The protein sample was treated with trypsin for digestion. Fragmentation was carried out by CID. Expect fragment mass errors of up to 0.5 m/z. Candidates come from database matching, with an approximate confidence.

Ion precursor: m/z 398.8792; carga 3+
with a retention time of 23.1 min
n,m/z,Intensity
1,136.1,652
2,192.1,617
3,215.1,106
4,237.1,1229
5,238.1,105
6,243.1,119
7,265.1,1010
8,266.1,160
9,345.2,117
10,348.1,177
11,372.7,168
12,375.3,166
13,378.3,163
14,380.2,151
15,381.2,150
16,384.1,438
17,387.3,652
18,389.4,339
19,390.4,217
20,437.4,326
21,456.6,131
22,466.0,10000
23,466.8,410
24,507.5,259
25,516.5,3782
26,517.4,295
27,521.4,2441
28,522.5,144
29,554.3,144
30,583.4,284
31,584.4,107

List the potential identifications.
YTGPSWKLSR
Match probability: 99%
Alternatives: none in contention

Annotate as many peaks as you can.
a2 = 237.1, b2 = 265.1, y7++ = 437.4, y8++ = 466.0, y9-H2O++ = 507.5, y9++ = 516.5

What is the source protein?
Small ribosomal subunit protein uS4 (rpsD, P21466), residues 4 to 13.

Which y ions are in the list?
y7, y8 and y9.